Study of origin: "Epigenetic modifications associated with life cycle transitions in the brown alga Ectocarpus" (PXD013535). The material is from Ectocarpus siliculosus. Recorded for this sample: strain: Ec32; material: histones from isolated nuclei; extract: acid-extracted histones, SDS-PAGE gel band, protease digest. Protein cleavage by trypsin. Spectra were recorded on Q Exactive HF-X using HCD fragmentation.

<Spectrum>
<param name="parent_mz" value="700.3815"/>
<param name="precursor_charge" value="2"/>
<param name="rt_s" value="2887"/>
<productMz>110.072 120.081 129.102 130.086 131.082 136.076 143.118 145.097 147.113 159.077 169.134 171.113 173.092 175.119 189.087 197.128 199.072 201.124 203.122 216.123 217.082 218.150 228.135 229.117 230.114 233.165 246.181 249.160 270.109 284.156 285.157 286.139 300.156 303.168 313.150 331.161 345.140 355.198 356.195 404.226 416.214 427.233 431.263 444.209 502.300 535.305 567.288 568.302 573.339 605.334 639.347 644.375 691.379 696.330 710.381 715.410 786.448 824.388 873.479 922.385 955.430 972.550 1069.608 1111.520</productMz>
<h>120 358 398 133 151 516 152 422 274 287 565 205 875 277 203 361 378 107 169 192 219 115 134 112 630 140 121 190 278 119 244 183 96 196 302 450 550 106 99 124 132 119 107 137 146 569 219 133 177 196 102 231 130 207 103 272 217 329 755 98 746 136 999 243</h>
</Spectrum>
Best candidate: TAGTPVSAAAAAAAAAK - 0.99
Explained intensity: 56% | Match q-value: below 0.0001 | Source protein: Uncharacterized protein (Esi_0281_0046, D8LK79) | Position in protein: 539-555 | Precursor neutral mass: 1398.748 Da
Fragment assignments: 147.11 = y1, 218.15 = y2, 431.26 = y5, 502.30 = y6, 573.34 = y7, 644.38 = y8, 715.41 = y9, 786.45 = y10, 873.48 = y11, 972.55 = y12, 1069.61 = y13, 535.31 = y13++, 173.09 = b2, 230.11 = b3, 331.16 = b4, 129.10 = y1-H2O, 130.09 = y1-NH3, 201.12 = y2-NH3, 605.33 = y15-H2O++, 313.15 = b4-H2O, 145.10 = a2, 303.17 = a4, 691.38 = prec-H2O++, 131.08 = int GT-CO, 159.08 = int GT, 169.13 = int PV-CO, 197.13 = int PV, 285.16 = int AAAA, 355.20 = int GTPV
Apparently also in the isolation window: DTAGVMQEYTQR, 2+, precursor 699.82. Ions: 175.12 = y1, 217.08 = b2, 345.14 = b4, 404.23 = y3, 444.21 = b5, 567.29 = y4, 696.33 = y5, 824.39 = y6, 955.43 = y7, 1111.52 = y9